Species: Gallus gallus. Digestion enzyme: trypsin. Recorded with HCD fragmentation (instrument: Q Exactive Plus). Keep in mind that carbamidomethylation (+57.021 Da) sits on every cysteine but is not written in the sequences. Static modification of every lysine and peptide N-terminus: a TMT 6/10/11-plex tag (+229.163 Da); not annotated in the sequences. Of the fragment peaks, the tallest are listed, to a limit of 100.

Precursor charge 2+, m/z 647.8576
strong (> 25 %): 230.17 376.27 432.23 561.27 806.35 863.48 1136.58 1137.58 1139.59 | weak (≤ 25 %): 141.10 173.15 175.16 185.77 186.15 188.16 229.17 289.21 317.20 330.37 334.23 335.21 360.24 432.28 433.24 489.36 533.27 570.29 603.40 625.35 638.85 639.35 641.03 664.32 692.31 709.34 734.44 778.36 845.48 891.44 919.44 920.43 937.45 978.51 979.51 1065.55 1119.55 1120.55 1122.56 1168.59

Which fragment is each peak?
230.17: cleaved tag
289.21: a1
317.20: b1
376.27: y1
432.23: b2
489.36: y2
533.27: a3
561.27: b3
603.40: y3
638.85: parent-H2O 2+
639.35: parent-NH3 2+
664.32: a4
692.31: b4
734.44: y4
778.36: a5
806.35: b5
845.48: y5-H2O
863.48: y5
891.44: a6
919.44: b6
978.51: y6

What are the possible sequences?
SDEMNLK
Chance of being right: 0.99

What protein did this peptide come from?
Myosin light polypeptide 6 (MYL6, P02607), residues 57 to 63.

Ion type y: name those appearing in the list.
y1, y2, y3, y4, y5 and y6.

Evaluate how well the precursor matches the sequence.
The deviation from the calculated m/z of 647.8575 is +0.2 ppm.